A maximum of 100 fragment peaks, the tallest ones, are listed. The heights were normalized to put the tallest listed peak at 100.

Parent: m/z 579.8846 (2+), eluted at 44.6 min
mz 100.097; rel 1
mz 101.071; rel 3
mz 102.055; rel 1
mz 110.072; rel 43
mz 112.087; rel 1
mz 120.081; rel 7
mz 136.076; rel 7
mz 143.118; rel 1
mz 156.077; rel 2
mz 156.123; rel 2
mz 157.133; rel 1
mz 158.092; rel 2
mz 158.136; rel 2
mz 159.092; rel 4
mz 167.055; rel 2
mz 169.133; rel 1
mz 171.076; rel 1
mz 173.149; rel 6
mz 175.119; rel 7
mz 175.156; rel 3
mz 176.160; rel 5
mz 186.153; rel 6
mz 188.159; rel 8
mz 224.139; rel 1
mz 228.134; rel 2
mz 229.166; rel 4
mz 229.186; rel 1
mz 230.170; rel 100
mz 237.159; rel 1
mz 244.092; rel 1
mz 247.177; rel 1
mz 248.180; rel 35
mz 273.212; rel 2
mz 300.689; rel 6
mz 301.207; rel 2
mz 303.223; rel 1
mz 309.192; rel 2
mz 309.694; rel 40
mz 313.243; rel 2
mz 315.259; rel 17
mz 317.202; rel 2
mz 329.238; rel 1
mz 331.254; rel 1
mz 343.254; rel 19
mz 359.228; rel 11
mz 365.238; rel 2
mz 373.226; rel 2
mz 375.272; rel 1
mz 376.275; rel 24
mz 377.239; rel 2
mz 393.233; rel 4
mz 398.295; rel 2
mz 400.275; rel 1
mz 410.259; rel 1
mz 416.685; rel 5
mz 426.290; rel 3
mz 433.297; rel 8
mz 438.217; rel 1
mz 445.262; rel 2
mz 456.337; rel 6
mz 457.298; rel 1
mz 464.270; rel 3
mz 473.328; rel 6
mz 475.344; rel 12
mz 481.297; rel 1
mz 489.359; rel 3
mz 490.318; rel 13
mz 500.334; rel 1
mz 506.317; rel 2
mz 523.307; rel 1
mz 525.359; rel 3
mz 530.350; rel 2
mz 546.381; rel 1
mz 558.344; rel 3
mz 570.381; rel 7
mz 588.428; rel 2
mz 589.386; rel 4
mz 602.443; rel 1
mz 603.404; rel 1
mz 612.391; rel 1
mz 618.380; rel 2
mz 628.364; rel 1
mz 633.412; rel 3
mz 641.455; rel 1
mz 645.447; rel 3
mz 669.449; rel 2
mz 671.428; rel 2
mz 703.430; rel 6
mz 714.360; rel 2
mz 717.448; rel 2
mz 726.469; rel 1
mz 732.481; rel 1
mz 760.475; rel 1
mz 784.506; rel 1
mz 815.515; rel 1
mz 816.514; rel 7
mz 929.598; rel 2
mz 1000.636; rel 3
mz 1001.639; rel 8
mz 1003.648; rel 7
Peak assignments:
y1 +K(tmt)	376.275
y2 +G	433.297
y3 +G	490.318
y4 +V	589.386
y5 +N	703.430
y6 +I	816.514
b1 +(tmt)-I	343.254
b2 +I	456.337
b3 +N	570.381
b4 +V	669.449
b5 +G	726.469
a1	315.259
a4	641.455
whole tag	230.170
Match: (tmt)-IINVGGK(tmt)
Certainty: 0.99
Modified residues: a TMT 6/10/11-plex tag on the N-terminus and a TMT 6/10/11-plex tag on K7
Formula: C47[13C]8H97N11[15N]2O13
Precursor error: +0.7 ppm
Bond coverage: 6 of 6
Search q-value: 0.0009
Organism: Homo sapiens
Order not fixed by the main ion series: none

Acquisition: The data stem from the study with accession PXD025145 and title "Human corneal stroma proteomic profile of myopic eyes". Taxonomy: Homo sapiens. Recorded for this sample: run type: fraction series; material: corneal stroma tissue (surgical lenticule); clinical group: myopia; tmt channels: low myopia (3 pools) and high myopia (3 pools); fraction: fraction 14. The proteins were cleaved with trypsin. Mass spectrometer Q Exactive, fragmentation HCD.